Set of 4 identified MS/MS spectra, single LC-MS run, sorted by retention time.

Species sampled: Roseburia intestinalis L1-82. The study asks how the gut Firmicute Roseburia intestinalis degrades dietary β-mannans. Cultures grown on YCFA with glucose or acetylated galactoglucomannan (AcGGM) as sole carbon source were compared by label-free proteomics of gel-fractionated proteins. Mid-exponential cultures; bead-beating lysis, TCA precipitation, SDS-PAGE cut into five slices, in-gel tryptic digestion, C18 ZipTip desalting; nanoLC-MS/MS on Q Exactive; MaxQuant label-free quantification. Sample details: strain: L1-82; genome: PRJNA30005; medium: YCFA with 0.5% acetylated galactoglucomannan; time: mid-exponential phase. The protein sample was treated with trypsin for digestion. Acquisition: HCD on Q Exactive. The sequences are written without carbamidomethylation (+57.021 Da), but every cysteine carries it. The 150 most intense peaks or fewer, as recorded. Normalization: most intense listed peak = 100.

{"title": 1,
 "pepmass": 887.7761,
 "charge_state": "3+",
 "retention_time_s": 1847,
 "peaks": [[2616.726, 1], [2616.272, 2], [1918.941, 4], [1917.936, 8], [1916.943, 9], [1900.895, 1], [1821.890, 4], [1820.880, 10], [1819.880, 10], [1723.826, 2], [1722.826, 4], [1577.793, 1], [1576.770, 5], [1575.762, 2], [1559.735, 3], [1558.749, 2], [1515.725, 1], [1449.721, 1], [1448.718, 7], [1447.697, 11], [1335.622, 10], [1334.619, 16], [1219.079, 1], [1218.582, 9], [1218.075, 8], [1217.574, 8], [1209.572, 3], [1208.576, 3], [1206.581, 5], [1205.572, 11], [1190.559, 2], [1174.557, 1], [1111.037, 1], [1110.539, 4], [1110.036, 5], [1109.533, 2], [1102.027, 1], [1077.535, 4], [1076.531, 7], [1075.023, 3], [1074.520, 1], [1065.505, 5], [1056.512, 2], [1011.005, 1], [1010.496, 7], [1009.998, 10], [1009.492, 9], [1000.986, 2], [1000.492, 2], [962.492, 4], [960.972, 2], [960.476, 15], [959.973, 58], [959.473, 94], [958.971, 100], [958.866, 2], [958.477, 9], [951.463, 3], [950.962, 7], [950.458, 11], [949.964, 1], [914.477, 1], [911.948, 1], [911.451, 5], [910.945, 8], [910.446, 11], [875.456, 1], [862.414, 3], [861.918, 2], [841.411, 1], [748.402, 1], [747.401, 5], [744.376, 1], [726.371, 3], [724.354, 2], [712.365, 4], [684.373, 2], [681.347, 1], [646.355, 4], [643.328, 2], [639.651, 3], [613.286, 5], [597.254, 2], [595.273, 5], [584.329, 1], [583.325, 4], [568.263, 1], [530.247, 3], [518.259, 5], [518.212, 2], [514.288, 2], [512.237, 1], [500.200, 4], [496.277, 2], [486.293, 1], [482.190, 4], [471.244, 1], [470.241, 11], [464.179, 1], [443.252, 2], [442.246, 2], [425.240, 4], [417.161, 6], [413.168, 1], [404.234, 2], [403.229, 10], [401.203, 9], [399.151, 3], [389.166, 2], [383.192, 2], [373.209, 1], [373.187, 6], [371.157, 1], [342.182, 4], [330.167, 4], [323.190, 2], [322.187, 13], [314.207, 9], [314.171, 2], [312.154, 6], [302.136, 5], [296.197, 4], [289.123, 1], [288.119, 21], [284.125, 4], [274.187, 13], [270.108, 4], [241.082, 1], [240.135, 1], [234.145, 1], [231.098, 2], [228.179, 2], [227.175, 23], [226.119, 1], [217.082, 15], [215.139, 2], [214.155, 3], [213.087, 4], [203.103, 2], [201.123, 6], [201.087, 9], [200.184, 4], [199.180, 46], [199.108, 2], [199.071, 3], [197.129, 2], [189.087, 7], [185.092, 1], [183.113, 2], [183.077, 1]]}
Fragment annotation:
  274.19 y(2) +VR
  403.23 y(3) +E
  518.26 y(4) +D
  646.36 y(5) +K
  747.40 y(6) +T
  875.46 y(7) +Q
  962.49 y(8) +S
  1076.53 y(9) +N
  1205.57 y(10) +E
  1334.62 y(11) +E
  1447.70 y(12) +I
  724.35 y(12)^2
  1575.76 y(13) +Q
  1722.83 y(14) +F
  861.92 y(14)^2
  1819.88 y(15) +P
  910.45 y(15)^2
  1916.94 y(16) +P
  958.97 y(16)^2
  1009.49 y(17)^2 +T
  1109.53 y(19)^2 +AE
  1217.57 y(21)^2 +SE
  227.18 b(2) +IL
  314.21 b(3) +S
  443.25 b(4) +E
  514.29 b(5) +A
  643.33 b(6) +E
  744.38 b(7) +T
  949.96 y(16)-H2O^2
  950.46 y(16)-NH3^2
  1000.49 y(17)-H2O^2
  1065.51 y(18)-NH3^2
  1208.58 y(21)-H2O^2
  296.20 b(3)-H2O
  425.24 b(4)-H2O
  496.28 b(5)-H2O
  726.37 b(7)-H2O
  199.18 a(2)
  486.29 a(5)
  183.08 internal EA-H2O
  183.11 internal LS-H2O
  189.09 internal SE-CO
  199.07 internal SE-H2O
  199.11 internal TP
  201.09 internal EA
  201.12 internal LS
  203.10 internal ET-CO
  213.09 internal ET-H2O
  217.08 internal SE
  231.10 internal ET
  270.11 internal SEA-H2O
  284.13 internal AET-H2O
  288.12 internal SEA
  302.14 internal AET
  312.15 internal LSE-H2O
  330.17 internal LSE
  342.18 internal PPF
  373.19 internal PFQ
  401.20 internal LSEA
  417.16 internal SEAE
  470.24 internal PPFQ
  583.33 internal PPFQI
  712.37 internal PPFQIE
  200.18 a(2) 13C
  228.18 b(2) 13C
  289.12 internal SEA 13C
  404.23 y(3) 13C
  471.24 internal PPFQ 13C
  584.33 internal PPFQI 13C
  748.40 y(6) 13C
  862.41 y(14)^2 13C
  910.95 y(15)^2 13C
  911.45 y(15)^2 13C2
  911.95 y(15)^2 13C3
  950.96 y(16)-NH3^2 13C
  951.46 y(16)-NH3^2 13C2
  959.47 y(16)^2 13C
  959.97 y(16)^2 13C2
  960.48 y(16)^2 13C3
  1000.99 y(17)-H2O^2 13C
  1010.00 y(17)^2 13C
  1010.50 y(17)^2 13C2
  1011.01 y(17)^2 13C3
  1077.54 y(9) 13C
  1110.04 y(19)^2 13C
  1110.54 y(19)^2 13C2
  1111.04 y(19)^2 13C3
  1206.58 y(10) 13C
  1218.08 y(21)^2 13C
  1218.58 y(21)^2 13C2
  1219.08 y(21)^2 13C3
  1335.62 y(11) 13C
  1576.77 y(13) 13C
  1723.83 y(14) 13C
  1820.88 y(15) 13C
  1821.89 y(15) 13C2
  1917.94 y(16) 13C
  1918.94 y(16) 13C2
Best match: ILSEAETPPFQIEENSQTKDEVR with an M+1 precursor
Conf.: 0.99
Chemical formula: C114H182N30O43
Matched intensity: 87%
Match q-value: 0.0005
Protein: Aspartate--tRNA ligase (aspS, C7G6Y7)

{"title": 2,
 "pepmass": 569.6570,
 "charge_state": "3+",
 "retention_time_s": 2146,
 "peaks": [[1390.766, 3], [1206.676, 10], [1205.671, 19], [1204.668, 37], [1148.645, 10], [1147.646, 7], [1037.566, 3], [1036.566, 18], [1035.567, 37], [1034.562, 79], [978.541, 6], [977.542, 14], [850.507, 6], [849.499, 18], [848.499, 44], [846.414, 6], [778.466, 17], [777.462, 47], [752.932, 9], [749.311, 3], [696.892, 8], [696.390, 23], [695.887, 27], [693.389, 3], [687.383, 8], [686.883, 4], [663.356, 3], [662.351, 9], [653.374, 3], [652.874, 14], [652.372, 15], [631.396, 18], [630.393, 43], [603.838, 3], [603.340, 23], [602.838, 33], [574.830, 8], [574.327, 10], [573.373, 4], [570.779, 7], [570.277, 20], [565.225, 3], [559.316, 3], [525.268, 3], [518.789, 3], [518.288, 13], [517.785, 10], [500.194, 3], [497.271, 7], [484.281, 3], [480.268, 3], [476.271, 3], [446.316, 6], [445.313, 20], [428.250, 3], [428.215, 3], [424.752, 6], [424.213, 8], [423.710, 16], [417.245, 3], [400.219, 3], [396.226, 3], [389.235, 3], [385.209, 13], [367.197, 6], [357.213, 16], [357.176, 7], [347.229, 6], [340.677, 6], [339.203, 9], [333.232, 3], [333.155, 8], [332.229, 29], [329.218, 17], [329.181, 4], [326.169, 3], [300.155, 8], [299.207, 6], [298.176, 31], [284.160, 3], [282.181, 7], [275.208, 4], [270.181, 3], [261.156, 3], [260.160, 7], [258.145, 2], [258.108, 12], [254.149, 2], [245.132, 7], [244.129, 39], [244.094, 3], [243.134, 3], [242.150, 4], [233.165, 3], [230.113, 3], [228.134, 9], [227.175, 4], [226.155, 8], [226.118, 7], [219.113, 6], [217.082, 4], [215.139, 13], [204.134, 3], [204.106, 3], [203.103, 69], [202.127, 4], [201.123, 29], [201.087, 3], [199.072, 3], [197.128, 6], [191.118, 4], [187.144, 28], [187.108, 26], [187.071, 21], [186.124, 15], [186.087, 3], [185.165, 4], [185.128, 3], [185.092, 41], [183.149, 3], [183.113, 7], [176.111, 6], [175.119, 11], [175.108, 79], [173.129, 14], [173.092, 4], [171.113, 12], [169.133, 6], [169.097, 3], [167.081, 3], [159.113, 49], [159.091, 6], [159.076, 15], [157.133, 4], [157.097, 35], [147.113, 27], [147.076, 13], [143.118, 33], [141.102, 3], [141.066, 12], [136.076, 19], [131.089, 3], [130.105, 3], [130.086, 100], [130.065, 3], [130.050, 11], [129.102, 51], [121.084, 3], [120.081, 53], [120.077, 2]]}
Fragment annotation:
  147.11 y(1) +K
  275.21 y(2) +K
  332.23 y(3) +G
  445.31 y(4) +L
  573.37 y(5) +Q
  630.39 y(6) +G
  777.46 y(7) +F
  389.24 y(7)^2
  848.50 y(8) +A
  424.75 y(8)^2
  977.54 y(9) +E
  1034.56 y(10) +G
  517.79 y(10)^2
  1147.65 y(11) +L
  574.33 y(11)^2
  1204.67 y(12) +G
  602.84 y(12)^2
  652.37 y(13)^2 +V
  1390.77 y(14) +S
  695.89 y(14)^2
  203.10 b(2) +TT
  129.10 y(1)-H2O
  130.09 y(1)-NH3
  480.27 y(9)-H2O^2
  686.88 y(14)-H2O^2
  185.09 b(2)-H2O
  298.18 b(3)-H2O
  385.21 b(4)-H2O
  484.28 b(5)-H2O
  175.11 a(2)
  143.12 internal GL-CO
  157.10 internal VG
  159.08 internal GE-CO
  159.11 internal SV-CO
  169.10 internal SV-H2O
  171.11 internal GL
  173.09 internal EA-CO
  173.13 internal IS-CO
  183.11 internal IS-H2O
  186.09 internal GQ
  186.12 internal GK
  187.07 internal GE
  187.11 internal SV
  187.14 internal TI-CO
  191.12 internal AF-CO
  197.13 internal TI-H2O
  201.09 internal EA
  201.12 internal IS
  215.14 internal TI
  219.11 internal AF
  226.12 internal SVG-H2O
  228.13 internal GLG
  242.15 internal QL
  244.13 internal SVG
  258.11 internal GEA
  270.18 internal VGL
  299.21 internal LGK
  300.16 internal LGE
  333.16 internal FGQ
  357.18 internal GLGE
  357.21 internal ISVG
  120.08 imm(F)
  121.08 imm(F) 13C
  131.09 y(1)-NH3 13C
  176.11 a(2) 13C
  202.13 internal IS 13C
  204.11 b(2) 13C
  245.13 internal SVG 13C
  333.23 y(3) 13C
  446.32 y(4) 13C
  518.29 y(10)^2 13C
  518.79 y(10)^2 13C2
  574.83 y(11)^2 13C
  603.34 y(12)^2 13C
  603.84 y(12)^2 13C2
  631.40 y(6) 13C
  652.87 y(13)^2 13C
  653.37 y(13)^2 13C2
  687.38 y(14)-H2O^2 13C
  696.39 y(14)^2 13C
  696.89 y(14)^2 13C2
  778.47 y(7) 13C
  849.50 y(8) 13C
  850.51 y(8) 13C2
  978.54 y(9) 13C
  1035.57 y(10) 13C
  1036.57 y(10) 13C2
  1037.57 y(10) 13C3
  1148.65 y(11) 13C
  1205.67 y(12) 13C
  1206.68 y(12) 13C2
Best match: TTISVGLGEAFGQLGKK with an M+1 precursor
Conf.: 0.99
Chemical formula: C76H128N20O24
Matched intensity: 83%
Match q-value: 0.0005
Protein: Formate--tetrahydrofolate ligase (fhs, C7GE64)

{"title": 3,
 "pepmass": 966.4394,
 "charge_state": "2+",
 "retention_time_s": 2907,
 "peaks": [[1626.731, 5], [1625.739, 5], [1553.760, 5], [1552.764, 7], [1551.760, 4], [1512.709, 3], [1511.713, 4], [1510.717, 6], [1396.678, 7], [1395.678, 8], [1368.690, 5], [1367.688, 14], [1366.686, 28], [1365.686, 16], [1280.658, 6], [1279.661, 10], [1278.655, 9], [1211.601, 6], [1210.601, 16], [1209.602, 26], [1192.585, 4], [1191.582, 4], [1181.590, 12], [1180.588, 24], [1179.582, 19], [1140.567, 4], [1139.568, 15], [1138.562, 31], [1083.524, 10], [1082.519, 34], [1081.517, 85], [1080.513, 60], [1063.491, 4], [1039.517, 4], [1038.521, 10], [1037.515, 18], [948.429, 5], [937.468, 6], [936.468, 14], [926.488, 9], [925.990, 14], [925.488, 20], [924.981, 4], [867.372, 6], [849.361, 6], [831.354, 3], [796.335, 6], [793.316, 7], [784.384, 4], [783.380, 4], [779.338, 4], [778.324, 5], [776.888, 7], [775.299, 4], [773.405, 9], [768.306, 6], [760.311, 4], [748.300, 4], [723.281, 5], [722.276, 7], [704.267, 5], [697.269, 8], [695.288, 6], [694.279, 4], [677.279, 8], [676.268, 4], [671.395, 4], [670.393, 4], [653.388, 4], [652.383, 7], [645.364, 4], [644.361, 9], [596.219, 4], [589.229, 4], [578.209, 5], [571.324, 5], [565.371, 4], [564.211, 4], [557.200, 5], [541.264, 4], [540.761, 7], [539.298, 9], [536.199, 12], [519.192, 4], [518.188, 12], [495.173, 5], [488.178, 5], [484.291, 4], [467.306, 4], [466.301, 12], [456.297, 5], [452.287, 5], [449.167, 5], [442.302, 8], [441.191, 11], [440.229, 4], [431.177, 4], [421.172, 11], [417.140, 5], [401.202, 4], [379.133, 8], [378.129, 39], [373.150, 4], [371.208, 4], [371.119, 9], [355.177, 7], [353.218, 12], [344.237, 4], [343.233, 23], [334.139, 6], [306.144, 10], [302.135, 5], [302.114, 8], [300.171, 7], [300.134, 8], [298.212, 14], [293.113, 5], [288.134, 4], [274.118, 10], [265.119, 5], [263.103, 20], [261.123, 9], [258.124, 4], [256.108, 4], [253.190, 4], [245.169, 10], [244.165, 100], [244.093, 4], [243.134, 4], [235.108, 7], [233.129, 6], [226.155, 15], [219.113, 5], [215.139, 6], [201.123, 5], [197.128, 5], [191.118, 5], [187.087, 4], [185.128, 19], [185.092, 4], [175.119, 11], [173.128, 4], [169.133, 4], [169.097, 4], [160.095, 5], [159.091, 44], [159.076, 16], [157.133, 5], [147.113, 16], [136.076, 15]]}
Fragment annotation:
  147.11 y(1) +K
  244.17 y(2) +P
  343.23 y(3) +V
  442.30 y(4) +V
  644.36 y(6) +SD
  773.41 y(7) +E
  936.47 y(8) +Y
  1037.52 y(9) +T
  1138.56 y(10) +T
  1209.60 y(11) +A
  1395.68 y(12) +W
  1510.72 y(13) +D
  1625.74 y(14) +D
  159.08 b(2) +SA
  306.14 b(3) +F
  421.17 b(4) +D
  536.20 b(5) +D
  722.28 b(6) +W
  793.32 b(7) +A
  226.16 y(2)-H2O
  1191.58 y(11)-H2O
  288.13 b(3)-H2O
  518.19 b(5)-H2O
  704.27 b(6)-H2O
  775.30 b(7)-H2O
  694.28 a(6)
  302.14 internal SDV
  334.14 internal AFD
  373.15 internal DWA
  378.13 internal FDD
  401.20 internal SDVV
  417.14 internal DDW
  431.18 internal ESDV
  449.17 internal AFDD
  488.18 internal DDWA
  495.17 internal YESD
  564.21 internal FDDW
  136.08 imm(Y)
  159.09 imm(W)
  160.10 imm(W) 13C
  245.17 y(2) 13C
  344.24 y(3) 13C
  379.13 internal FDD 13C
  519.19 b(5)-H2O 13C
  645.36 y(6) 13C
  695.29 a(6) 13C
  723.28 b(6) 13C
  937.47 y(8) 13C
  1038.52 y(9) 13C
  1039.52 y(9) 13C2
  1139.57 y(10) 13C
  1140.57 y(10) 13C2
  1192.59 y(11)-H2O 13C
  1210.60 y(11) 13C
  1211.60 y(11) 13C2
  1396.68 y(12) 13C
  1511.71 y(13) 13C
  1512.71 y(13) 13C2
  1626.73 y(14) 13C
Best match: SAFDDWATTYESDVVPK with an M+1 precursor
Conf.: 0.99
Chemical formula: C87H123N19O31
Matched intensity: 44%
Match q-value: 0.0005
Protein: Methyltransferase domain protein (ubiE_1, C7GHK5)

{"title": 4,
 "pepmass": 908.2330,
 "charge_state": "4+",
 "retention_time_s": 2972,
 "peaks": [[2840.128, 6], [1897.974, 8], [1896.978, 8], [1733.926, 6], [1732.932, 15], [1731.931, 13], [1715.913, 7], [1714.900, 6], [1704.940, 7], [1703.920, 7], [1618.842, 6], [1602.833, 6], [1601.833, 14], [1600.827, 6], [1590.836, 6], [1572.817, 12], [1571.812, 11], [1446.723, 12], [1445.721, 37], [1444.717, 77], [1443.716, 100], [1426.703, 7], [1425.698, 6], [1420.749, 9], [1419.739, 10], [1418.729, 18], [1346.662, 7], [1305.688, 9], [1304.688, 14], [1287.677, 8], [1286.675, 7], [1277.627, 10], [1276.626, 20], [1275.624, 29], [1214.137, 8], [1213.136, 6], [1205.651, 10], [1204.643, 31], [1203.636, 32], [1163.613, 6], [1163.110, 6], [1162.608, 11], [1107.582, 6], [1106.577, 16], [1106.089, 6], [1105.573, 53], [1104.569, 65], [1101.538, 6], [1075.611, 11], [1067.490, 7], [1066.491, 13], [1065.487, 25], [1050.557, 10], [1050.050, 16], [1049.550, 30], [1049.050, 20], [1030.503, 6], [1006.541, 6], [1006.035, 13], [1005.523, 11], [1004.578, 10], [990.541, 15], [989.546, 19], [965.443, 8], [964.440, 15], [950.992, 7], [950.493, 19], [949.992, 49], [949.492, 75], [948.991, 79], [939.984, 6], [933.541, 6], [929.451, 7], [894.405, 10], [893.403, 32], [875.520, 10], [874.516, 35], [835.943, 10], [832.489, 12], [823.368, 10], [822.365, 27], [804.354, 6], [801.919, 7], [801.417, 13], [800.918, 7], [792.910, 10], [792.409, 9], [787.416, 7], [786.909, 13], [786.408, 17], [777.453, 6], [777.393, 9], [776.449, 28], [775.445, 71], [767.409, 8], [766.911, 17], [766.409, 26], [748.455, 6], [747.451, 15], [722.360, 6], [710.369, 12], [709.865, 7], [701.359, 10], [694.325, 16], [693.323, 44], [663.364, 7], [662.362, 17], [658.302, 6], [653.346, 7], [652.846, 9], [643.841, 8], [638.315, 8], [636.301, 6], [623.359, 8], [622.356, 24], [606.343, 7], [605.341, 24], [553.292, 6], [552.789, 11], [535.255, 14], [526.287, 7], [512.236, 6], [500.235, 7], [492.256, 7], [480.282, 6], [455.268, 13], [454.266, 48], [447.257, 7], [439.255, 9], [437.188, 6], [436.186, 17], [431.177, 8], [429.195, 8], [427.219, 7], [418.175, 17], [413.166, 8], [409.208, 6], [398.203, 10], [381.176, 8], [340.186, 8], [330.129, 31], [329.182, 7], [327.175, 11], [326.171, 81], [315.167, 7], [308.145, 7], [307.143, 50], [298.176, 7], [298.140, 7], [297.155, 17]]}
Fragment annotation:
  307.14 y(2) +CK
  436.19 y(3) +E
  535.26 y(4) +V
  636.30 y(5) +T
  693.32 y(6) +G
  822.37 y(7) +E
  893.40 y(8) +A
  964.44 y(9) +A
  1065.49 y(10) +T
  1275.62 y(12) +PI
  638.32 y(12)^2
  1346.66 y(13) +A
  1443.72 y(14) +P
  722.36 y(14)^2
  1571.81 y(15) +K
  786.41 y(15)^2
  835.94 y(16)^2 +V
  1896.98 y(18) +PE
  948.99 y(18)^2
  1049.05 y(20)^2 +SL
  1162.61 y(22)^2 +NL
  1213.14 y(23)^2 +T
  492.26 b(4)
  605.34 b(5) +I
  662.36 b(6) +G
  775.45 b(7) +I
  874.52 b(8) +V
  989.55 b(9) +D
  1104.57 b(10) +D
  552.79 b(10)^2
  1203.64 b(11) +V
  1304.69 b(12) +T
  652.85 b(12)^2
  1418.73 b(13) +N
  709.87 b(13)^2
  766.41 b(14)^2 +L
  1618.84 b(15) +S
  1731.93 b(16) +L
  418.18 y(3)-H2O
  804.35 y(7)-H2O
  1425.70 y(14)-H2O
  939.98 y(18)-H2O^2
  1286.68 b(12)-H2O
  643.84 b(12)-H2O^2
  701.36 b(13)-NH3^2
  1600.83 b(15)-H2O
  800.92 b(15)-H2O^2
  801.42 b(15)-NH3^2
  1714.90 b(16)-NH3
  747.45 a(7)
  297.16 internal VTN-H2O
  298.18 internal SLP
  315.17 internal VTN
  326.17 internal PEV
  329.18 internal TNL
  330.13 internal VDD
  340.19 internal LPE
  427.22 internal SLPE
  429.20 internal VDDV
  431.18 internal DDVT
  439.26 internal LPEV
  454.27 internal PEVK
  480.28 internal PAPIT
  622.36 internal PEVKPA
  308.15 y(2) 13C
  327.18 internal PEV 13C
  437.19 y(3) 13C
  455.27 internal PEVK 13C
  553.29 b(10)^2 13C
  606.34 b(5) 13C
  623.36 internal PEVKPA 13C
  653.35 b(12)^2 13C
  663.36 b(6) 13C
  694.33 y(6) 13C
  710.37 b(13)^2 13C
  748.46 a(7) 13C
  766.91 b(14)^2 13C
  767.41 b(14)^2 13C2
  776.45 b(7) 13C
  777.45 b(7) 13C2
  786.91 y(15)^2 13C
  787.42 y(15)^2 13C2
  801.92 b(15)-NH3^2 13C
  823.37 y(7) 13C
  875.52 b(8) 13C
  894.41 y(8) 13C
  949.49 y(18)^2 13C
  949.99 y(18)^2 13C2
  950.49 y(18)^2 13C3
  965.44 y(9) 13C
  990.54 b(9) 13C
  1049.55 y(20)^2 13C
  1050.05 y(20)^2 13C2
  1050.56 y(20)^2 13C3
  1066.49 y(10) 13C
  1067.49 y(10) 13C2
  1105.57 b(10) 13C
  1106.58 b(10) 13C2
  1107.58 b(10) 13C3
  1163.11 y(22)^2 13C
  1163.61 y(22)^2 13C2
  1204.64 b(11) 13C
  1205.65 b(11) 13C2
  1276.63 y(12) 13C
  1277.63 y(12) 13C2
  1287.68 b(12)-H2O 13C
  1305.69 b(12) 13C
  1419.74 b(13) 13C
  1420.75 b(13) 13C2
  1426.70 y(14)-H2O 13C
  1444.72 y(14) 13C
  1445.72 y(14) 13C2
  1446.72 y(14) 13C3
  1572.82 y(15) 13C
  1601.83 b(15)-H2O 13C
  1602.83 b(15)-H2O 13C2
  1715.91 b(16)-NH3 13C
  1732.93 b(16) 13C
  1733.93 b(16) 13C2
  1897.97 y(18) 13C
Best match: SRFTIGIVDDVTNLSLPEVKPAPITAAEGTVECK with an M+2 precursor
Conf.: 0.99
Chemical formula: C159H263N41O53S
Matched intensity: 90%
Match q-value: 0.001
Protein: Pyruvate:ferredoxin oxidoreductase (nifJ, C7GD83)